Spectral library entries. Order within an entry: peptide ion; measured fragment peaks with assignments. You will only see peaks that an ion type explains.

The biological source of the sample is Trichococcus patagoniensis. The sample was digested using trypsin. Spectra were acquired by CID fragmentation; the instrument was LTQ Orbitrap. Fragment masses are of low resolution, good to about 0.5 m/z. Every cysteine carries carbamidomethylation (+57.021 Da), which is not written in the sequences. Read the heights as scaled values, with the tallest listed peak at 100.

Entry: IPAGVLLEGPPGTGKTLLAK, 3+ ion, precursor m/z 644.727
mass=438.15, height=6 <b5>
mass=541.81, height=10 <y11++>
mass=570.41, height=16 <y12++>
mass=607.01, height=100 <y19+++>
mass=634.81, height=9 <y13++>
mass=664.50, height=4 <b7>
mass=691.42, height=21 <y14++>
mass=730.24, height=2 <y7>
mass=747.90, height=34 <y15++>
mass=793.28, height=3 <b8>
mass=825.96, height=19 <y17++>
mass=861.29, height=29 <y18++>
mass=909.99, height=14 <y19++>
mass=985.42, height=5 <y10>
mass=986.31, height=4 <y10 isotope>
mass=1139.59, height=2 <y12>
Certainty: 0.99

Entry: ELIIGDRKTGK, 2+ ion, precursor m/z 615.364
mass=428.81, height=10 <y8-H2O++>
mass=469.25, height=4 <b4>
mass=571.35, height=4 <y5-H2O>
mass=589.39, height=17 <y5>
mass=606.25, height=100 <prec-H2O++>
mass=743.51, height=8 <y7-H2O>
mass=761.46, height=28 <y7>
mass=874.52, height=8 <y8>
mass=925.42, height=6 <b8>
mass=1065.69, height=4 <b10-H2O>
mass=1083.65, height=9 <b10>
Certainty: 0.95